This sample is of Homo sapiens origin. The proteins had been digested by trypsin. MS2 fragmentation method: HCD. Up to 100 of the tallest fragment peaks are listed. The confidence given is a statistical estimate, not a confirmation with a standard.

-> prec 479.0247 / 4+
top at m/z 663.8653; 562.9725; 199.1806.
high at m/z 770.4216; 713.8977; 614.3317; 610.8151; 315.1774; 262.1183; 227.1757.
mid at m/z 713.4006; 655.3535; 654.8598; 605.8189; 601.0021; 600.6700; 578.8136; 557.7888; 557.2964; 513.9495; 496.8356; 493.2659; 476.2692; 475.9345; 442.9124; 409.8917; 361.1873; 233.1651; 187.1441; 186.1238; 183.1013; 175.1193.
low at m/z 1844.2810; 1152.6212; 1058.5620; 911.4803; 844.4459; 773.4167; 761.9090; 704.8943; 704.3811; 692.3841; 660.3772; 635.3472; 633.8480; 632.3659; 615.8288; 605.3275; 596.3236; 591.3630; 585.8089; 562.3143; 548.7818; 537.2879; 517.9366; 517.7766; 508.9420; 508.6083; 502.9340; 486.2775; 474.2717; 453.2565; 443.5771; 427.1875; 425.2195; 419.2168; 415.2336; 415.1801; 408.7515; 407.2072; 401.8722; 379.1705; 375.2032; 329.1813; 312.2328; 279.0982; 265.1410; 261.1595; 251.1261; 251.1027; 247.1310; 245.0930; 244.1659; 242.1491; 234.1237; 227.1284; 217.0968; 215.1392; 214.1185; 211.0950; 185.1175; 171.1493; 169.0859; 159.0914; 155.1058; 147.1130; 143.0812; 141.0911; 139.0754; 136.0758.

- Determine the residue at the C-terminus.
  It is arginine (R).

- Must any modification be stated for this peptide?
  No reportable modification.

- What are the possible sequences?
  ILFNVVLEAREPGSGRR (99%)

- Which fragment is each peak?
  175.1193 y(1) | 315.1774 y(6)^2 | 493.2659 y(9)^2 | 329.1813 y(9)^3 | 557.7888 y(10)^2 | 614.3317 y(11)^2 | 409.8917 y(11)^3 | 663.8653 y(12)^2 | 442.9124 y(12)^3 | 713.4006 y(13)^2 | 475.9345 y(13)^3 | 770.4216 y(14)^2 | 513.9495 y(14)^3 | 562.9725 y(15)^3 | 600.6700 y(16)^3 | 227.1757 b(2) | 548.7818 y(10)-H2O^2 | 605.3275 y(11)-H2O^2 | 605.8189 y(11)-NH3^2 | 654.8598 y(12)-H2O^2 | 655.3535 y(12)-NH3^2 | 761.9090 y(14)-NH3^2 | 199.1806 a(2) | 186.1238 internal-NV-CO | 214.1185 internal-NV | 233.1651 internal-LF-CO | 234.1237 internal-FN-CO | 261.1595 internal-LF | 262.1183 internal-FN | 361.1873 internal-FNV | 375.2032 internal-LFN | 474.2717 internal-LFNV | 476.2692 y(13)^3+i | 601.0021 y(16)^3+i | 713.8977 y(13)^2+i